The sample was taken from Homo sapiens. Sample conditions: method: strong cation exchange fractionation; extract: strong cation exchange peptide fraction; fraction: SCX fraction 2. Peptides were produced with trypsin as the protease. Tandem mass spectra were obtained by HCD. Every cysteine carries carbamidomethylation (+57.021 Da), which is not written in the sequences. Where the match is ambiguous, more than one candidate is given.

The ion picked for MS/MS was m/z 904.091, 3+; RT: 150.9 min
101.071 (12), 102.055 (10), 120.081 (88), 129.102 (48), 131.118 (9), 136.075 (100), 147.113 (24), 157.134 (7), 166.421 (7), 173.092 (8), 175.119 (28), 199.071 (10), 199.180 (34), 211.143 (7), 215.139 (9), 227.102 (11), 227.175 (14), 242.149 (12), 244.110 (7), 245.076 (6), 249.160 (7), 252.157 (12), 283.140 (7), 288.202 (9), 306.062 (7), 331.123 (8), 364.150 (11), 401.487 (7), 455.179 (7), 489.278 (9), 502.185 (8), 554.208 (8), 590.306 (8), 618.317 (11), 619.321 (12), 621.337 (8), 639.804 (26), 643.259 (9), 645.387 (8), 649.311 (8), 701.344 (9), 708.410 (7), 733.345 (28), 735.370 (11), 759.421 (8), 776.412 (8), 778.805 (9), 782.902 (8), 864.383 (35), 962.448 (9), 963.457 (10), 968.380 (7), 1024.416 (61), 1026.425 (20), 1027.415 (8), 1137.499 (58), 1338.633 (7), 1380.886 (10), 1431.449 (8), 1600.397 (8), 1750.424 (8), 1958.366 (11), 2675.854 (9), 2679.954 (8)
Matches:
- QITKEDFATFDYILCMDESNLR selected as M+1 90%
Modifications: only the fixed ones
Calculated monoisotopic mass: 2708.2462 Da
Matched intensity: 58%
Backbone bonds with an ion: 9 of 21
Protein match: Low molecular weight phosphotyrosine protein phosphatase (ACP1, P24666)
Location: 77-98
Protein's organism: Homo sapiens
What each peak is: 175.12 is y1, 288.20 is y2, 489.28 is y4, 618.32 is y5, 733.35 is y6, 864.38 is y7, 1024.42 is y8, 1137.50 is y9, 242.15 is b2, 639.80 is b11-18^2, 101.07 is a1, 173.09 is internal-AT, 199.18 is internal-IL-28, 215.14 is internal-IT, 227.18 is internal-IL, 245.08 is internal-ED, 331.12 is internal-ESN, 364.15 is internal-TFD, 102.06 is imm. E, 120.08 is imm. F, 136.08 is imm. Y, 619.32 is y5 13C